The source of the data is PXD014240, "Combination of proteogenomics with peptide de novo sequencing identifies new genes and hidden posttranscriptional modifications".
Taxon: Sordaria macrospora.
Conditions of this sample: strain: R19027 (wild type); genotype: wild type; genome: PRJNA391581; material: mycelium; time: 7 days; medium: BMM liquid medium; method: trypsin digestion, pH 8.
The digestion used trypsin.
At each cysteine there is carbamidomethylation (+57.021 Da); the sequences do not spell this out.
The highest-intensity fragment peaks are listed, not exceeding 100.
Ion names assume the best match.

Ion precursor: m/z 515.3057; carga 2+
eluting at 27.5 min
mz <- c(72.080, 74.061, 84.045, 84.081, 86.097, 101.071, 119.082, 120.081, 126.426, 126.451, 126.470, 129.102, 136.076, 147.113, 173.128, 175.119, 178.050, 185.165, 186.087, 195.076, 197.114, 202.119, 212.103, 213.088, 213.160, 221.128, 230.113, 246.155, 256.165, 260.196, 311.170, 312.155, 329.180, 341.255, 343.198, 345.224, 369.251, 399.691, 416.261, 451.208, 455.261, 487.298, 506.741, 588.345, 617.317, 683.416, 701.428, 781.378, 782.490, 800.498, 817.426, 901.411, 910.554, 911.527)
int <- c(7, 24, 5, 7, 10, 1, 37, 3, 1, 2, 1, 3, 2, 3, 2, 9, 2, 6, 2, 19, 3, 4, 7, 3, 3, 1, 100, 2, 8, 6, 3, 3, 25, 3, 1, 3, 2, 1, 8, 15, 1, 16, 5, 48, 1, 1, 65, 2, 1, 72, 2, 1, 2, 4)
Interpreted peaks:
- 72.080: immonium V
- 74.061: a1
- 84.045: immonium Q-NH3
- 86.097: immonium L/I
- 101.071: immonium Q
- 175.119: y1
- 185.165: internal-VL-CO
- 202.119: a2
- 212.103: b2-H2O
- 213.088: b2-NH3
- 213.160: internal-VL
- 230.113: b2
- 246.155: y2
- 311.170: b3-H2O
- 312.155: b3-NH3
- 329.180: b3
- 343.198: internal-TAAV
- 345.224: y3
- 416.261: y4
- 487.298: y5
- 588.345: y6
- 683.416: y7-H2O
- 701.428: y7
- 782.490: y8-H2O
- 800.498: y8
- 910.554: y9-H2O
- 911.527: y9-NH3
Proposed peptides: {"TQVLTAAVAR": "99%"}
Chemical formula: C44H80N14O14
Calculated mass: 1028.5978 Da
Precursor mass error: -1.0 ppm
Backbone bonds with an ion: 8 of 9
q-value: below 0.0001
Residues the ladder does not order: T1-Q2